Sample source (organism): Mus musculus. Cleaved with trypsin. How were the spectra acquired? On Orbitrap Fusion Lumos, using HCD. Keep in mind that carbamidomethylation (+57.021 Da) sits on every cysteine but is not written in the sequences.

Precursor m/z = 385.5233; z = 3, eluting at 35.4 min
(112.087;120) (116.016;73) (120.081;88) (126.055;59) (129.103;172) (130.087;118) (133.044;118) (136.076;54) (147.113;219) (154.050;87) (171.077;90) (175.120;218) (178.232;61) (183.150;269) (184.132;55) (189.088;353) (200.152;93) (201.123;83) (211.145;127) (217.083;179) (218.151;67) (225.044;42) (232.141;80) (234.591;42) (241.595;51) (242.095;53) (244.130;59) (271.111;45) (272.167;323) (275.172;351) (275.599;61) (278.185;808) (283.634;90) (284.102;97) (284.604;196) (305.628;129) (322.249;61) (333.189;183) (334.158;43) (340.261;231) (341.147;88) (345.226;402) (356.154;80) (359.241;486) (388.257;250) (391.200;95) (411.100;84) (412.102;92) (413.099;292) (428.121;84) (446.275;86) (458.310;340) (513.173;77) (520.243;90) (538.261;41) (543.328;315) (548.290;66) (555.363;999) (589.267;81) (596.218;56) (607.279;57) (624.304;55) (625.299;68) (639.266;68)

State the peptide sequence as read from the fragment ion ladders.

The neutral mass is 1153.548 Da for the 3+ precursor at m/z 385.5233.

y ladder, starting at 19.018 for water plus a proton, read from the C-terminus:
y1 147.113: +128.095 = K
y2 218.151: +71.038 = A
y3 275.172: +57.021 = G
y4 388.257: +113.085 = L/I
y5 548.290: +160.033 = C(+57.02)
Between the last y ion and the whole peptide (MH+): 606.27 = a gap (residues unknown)

With a proton (1.007) as the starting point, the b ladder from the N-terminus reads:
b2 244.130: +243.123 = tentatively D + K, or R + S, order unknown
b3 391.200: +147.070 = F
b4 520.243: +129.043 = E
b5 607.279: +87.036 = S

So far the sequence reads <243.123>FESCLGAK, with masses in place of the unread parts. L = Leu or Ile.

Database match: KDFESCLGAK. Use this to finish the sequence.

- KD: calculated 243.122, observed 243.123
Total: 1153.544 Da calculated, 1153.548 Da from the precursor.

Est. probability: 99%
Fragment assignments: Imm-F 120.081; y1-18 129.103; y1-17 130.087; Imm-C(cam) 133.044; y1 147.113; y2-17 201.123; y2 218.151; b2 244.130; y3 275.172; y4 388.257; b3 391.200; b4 520.243; y5 548.290; b5-18 589.267; b5 607.279